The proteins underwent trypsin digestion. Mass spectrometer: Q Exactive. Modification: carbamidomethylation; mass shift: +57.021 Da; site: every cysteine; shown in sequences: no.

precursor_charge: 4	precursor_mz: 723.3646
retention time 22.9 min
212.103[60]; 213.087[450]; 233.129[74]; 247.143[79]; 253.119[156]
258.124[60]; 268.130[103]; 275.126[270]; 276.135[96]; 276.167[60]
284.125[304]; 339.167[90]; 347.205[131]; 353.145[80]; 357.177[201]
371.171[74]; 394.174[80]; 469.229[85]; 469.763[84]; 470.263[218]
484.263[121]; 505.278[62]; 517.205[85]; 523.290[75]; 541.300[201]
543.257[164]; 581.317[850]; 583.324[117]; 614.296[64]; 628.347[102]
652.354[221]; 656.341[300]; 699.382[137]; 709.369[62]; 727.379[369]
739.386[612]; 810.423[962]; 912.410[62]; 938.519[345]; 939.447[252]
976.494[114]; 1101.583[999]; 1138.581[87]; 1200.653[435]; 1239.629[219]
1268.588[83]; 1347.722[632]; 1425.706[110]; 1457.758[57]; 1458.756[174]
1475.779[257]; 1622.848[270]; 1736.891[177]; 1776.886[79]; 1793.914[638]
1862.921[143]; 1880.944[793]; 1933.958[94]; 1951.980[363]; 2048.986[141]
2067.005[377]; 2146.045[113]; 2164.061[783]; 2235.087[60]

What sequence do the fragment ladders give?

For the precursor at m/z 723.3646 in charge state 4+, the neutral mass is 2889.429 Da.

In the y series, reading runs from the C-terminus and begins at water plus a proton (19.018):
y2 276.167: +257.149 = a gap that fits E + K, or R + T (order open)
y3 347.205: +71.038 = A
y4 484.263: +137.058 = H
y5 581.317: +97.054 = P
y6 652.354: +71.037 = A
y7 739.386: +87.032 = S
y8 810.423: +71.037 = A
y9 938.519: +128.096 = K
y10 1101.583: +163.064 = Y
y11 1200.653: +99.070 = V
y12 1347.722: +147.069 = F
y13 1475.779: +128.057 = Q
y14 1622.848: +147.069 = F
y15 1736.891: +114.043 = N
y16 1793.914: +57.023 = G
y17 1880.944: +87.030 = S
y18 1951.980: +71.036 = A
y19 2067.005: +115.025 = D
y20 2164.061: +97.056 = P
y21 2235.087: +71.026 = A
Difference between MH+ and the last y ion: 655.35 = residues left unassigned

The b series is read from the N-terminus and starts from a proton (1.007):
b? 371.171: +370.164 = residues left unassigned
b? 543.257: +172.086 = a gap that fits A + T (order open)
b? 656.341: +113.084 = L/I
b? 727.379: +71.038 = A
b? 1268.588: +541.209 = residues left unassigned

These singly charged ions give only part of the sequence: [370.164][172.086]LAPDASGNFQFVYKASAPHA[257.149]. Any L could be I.

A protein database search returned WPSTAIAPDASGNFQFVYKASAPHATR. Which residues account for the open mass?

The gap of 370.164 is WPS, calculated 370.164.
The gap of 172.086 is TA, calculated 172.085.
The gap of 257.149 is TR, calculated 257.149.
The peptide's calculated mass is 2889.420 Da.

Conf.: 99%
Fragment annotation:
- y10, 1101.583
- y8, 810.423
- y5, 581.317
- y17, 1880.944
- y20, 2164.061
- y16, 1793.914
- y12, 1347.722
- y7, 739.386
- PD internal, 213.087
- y11, 1200.653
- y19, 2067.005
- b7, 727.379
- y18, 1951.980
- y9, 938.519
- APD internal, 284.125
- b6, 656.341
- y14, 1622.848
- y13, 1475.779
- y6, 652.354
- PSTAI internal, 470.263
- PSTAIA internal, 541.300
- PSTA internal, 357.177
- y15, 1736.891
- y13-NH3, 1458.756
- b5, 543.257
- y17-H2O, 1862.921
- y19-H2O, 2048.986
- a7, 699.382
- y3, 347.205
- y4, 484.263
- y18 2+, 976.494
- y20-H2O, 2146.045
- a6, 628.347
- FQ internal, 276.135
- y18-H2O, 1933.958
- y9 2+, 469.763
- b13, 1268.588
- FV internal, 247.143
- y16-NH3, 1776.886
- b3, 371.171
- b7-H2O, 709.369
- y21, 2235.087
- y2, 276.167
- y13-H2O, 1457.758